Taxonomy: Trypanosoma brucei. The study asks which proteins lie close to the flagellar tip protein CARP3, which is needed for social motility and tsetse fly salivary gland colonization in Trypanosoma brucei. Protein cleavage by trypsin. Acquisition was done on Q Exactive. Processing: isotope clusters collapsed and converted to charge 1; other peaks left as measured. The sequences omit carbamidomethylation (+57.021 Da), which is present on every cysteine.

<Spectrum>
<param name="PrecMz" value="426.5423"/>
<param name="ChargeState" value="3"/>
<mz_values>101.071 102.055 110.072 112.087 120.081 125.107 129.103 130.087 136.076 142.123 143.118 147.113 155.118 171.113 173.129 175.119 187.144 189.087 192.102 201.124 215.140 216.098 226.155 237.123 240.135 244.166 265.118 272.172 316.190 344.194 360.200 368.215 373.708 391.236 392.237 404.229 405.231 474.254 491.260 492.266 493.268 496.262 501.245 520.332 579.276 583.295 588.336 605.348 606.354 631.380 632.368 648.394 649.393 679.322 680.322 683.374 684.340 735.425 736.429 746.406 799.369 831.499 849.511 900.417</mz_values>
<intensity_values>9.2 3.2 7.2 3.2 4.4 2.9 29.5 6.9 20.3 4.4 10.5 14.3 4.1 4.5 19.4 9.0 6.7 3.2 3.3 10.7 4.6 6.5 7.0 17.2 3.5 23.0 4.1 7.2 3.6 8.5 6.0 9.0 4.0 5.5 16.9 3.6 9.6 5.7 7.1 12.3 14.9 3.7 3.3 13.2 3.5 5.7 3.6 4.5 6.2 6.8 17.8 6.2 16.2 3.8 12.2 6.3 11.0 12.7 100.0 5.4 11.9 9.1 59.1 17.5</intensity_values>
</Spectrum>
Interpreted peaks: 175.119 y(1) | 272.172 y(2) | 496.262 y(4) | 583.295 y(5) | 684.340 y(6) | 799.369 y(7) | 900.417 y(8) | 215.140 b(2) | 187.144 a(2) | 110.072 imm(H) | 112.087 imm(R-NH3) | 136.076 imm(Y)
Possible peptides:
  ITYTDTSSHPR 0.99
Elemental formula: C54H84N16O20 | Monoisotopic mass: 1276.6048 Da | Error: +0.2 ppm | Backbone bonds with an ion: 8 of 10 | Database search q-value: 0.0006 | Organism: Trypanosoma brucei | Neutral mass: 1276.605 Da | Order not shown by the fragments: I1-T2, S8-H9